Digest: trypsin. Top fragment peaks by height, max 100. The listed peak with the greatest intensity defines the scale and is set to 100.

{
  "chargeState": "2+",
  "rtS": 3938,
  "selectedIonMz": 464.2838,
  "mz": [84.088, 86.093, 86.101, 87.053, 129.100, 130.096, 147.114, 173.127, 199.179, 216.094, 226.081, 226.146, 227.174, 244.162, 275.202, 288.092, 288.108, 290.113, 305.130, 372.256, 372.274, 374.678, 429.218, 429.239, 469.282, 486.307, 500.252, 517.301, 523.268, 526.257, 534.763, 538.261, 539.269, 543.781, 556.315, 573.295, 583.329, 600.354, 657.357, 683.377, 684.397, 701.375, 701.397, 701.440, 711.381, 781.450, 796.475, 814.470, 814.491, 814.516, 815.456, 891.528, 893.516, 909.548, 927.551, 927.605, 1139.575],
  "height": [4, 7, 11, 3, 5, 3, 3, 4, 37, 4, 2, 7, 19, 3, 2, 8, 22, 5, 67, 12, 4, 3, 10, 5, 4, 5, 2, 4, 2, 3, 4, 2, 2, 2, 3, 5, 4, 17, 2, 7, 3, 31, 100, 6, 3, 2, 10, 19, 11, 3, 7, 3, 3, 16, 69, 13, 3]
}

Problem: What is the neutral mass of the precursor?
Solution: 926.553 Da, the result of (m/z minus 1.00728) times 2.

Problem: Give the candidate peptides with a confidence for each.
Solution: LLTNNPKK
Posterior probability: 99%

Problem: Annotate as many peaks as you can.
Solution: 701.40 [y6], 199.18 [a2], 814.47 [y7], 227.17 [b2], 600.35 [y5], 372.26 [y3], 796.48 [y7-H2O], 683.38 [y6-H2O], 486.31 [y4], 469.28 [y4-NH3], 583.33 [y5-NH3], 147.11 [y1], 556.32 [b5], 781.45 [b7], 275.20 [y2]